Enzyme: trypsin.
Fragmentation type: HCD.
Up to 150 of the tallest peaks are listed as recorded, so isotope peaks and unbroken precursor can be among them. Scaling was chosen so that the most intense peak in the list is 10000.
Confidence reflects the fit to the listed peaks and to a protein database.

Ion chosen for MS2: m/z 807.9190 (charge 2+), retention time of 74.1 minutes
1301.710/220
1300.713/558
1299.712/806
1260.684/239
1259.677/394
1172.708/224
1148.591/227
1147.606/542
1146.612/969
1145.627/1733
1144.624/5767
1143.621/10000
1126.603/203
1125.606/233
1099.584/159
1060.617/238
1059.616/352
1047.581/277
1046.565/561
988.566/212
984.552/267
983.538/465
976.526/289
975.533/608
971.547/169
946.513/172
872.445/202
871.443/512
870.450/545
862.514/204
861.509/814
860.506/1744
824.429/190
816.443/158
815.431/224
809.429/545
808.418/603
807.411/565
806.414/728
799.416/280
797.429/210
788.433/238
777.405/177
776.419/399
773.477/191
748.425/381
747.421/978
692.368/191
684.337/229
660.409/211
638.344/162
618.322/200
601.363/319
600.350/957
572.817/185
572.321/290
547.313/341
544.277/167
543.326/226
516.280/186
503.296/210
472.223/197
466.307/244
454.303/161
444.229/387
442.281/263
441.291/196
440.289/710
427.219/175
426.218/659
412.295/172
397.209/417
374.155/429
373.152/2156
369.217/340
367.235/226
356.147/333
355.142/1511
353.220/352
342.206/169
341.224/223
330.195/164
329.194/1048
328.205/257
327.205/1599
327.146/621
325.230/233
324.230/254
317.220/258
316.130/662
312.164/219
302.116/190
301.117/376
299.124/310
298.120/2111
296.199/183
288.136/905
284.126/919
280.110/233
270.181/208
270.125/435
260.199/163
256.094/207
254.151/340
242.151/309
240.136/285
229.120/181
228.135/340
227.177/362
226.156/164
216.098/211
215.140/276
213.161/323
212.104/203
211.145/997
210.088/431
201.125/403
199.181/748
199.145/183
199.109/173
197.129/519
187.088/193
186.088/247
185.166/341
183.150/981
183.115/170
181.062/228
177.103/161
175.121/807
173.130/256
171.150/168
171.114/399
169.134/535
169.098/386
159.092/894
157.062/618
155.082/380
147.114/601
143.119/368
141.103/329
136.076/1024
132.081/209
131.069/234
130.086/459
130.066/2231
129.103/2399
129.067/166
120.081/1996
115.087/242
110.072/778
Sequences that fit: {"EWGVPADLFGTLPGR": "99%"}
PTMs: none
Calculated monoisotopic mass: 1613.8202 Da
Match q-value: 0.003
Order not shown by the fragments: E1-W2, P13-G14
Explained peaks: 175.121 y1, 329.194 y3, 442.281 y4, 543.326 y5, 600.350 y6, 747.421 y7, 860.506 y8, 975.533 y9, 1046.565 y10, 1143.621 y11, 572.321 y11(2+), 1299.712 y13, 316.130 b2, 373.152 b3, 472.223 b4, 312.164 y3-17, 1125.606 y11-18, 298.120 b2-18, 355.142 b3-18, 288.136 a2, 444.229 a4, 799.416 prec-17(2+), 141.103 internal-PA-28, 155.082 internal-PG, 169.098 internal-PA, 169.134 internal-VP-28, 183.150 internal-LP-28, 197.129 internal-VP, 201.125 internal-DL-28, 211.145 internal-LP, 215.140 internal-TL, 229.120 internal-DL, 254.151 internal-GVP, 284.126 internal-PAD, 369.217 internal-GTLP, 397.209 internal-PADL, 544.277 internal-PADLF, 120.081 immonium F, 159.092 immonium W, 299.124 b2-18+i, 330.195 y3+i, 356.147 b3-18+i, 374.155 b3+i, 748.425 y7+i, 861.509 y8+i, 862.514 y8+2i, 1126.603 y11-18+i, 1144.624 y11+i, 1145.627 y11+2i, 1300.713 y13+i, 1301.710 y13+2i